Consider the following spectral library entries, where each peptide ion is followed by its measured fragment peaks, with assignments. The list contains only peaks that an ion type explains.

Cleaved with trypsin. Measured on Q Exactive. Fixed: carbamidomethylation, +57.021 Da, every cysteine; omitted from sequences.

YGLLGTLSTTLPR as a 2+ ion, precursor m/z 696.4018
136.076 / 0.342 "Imm-Y"
175.119 / 0.312 "y1+"
197.128 / 0.102 "int(TL-H2O)"
199.180 / 0.141 "int(LL-CO)"
201.123 / 0.394 "int(LS)"
215.139 / 0.119 "int(TL)"
221.092 / 0.292 "b2+"
227.175 / 0.127 "int(LL)"
272.172 / 0.152 "y2+"
334.175 / 0.311 "b3+"
587.350 / 0.087 "y5+"
674.385 / 0.334 "y6+"
787.467 / 0.214 "y7+"
888.512 / 0.186 "y8+"
927.528 / 0.123 "y9-H2O+"
945.536 / 1.000 "y9+"
1040.610 / 0.067 "y10-H2O+"
1058.620 / 0.345 "y10+"
Confidence: 99%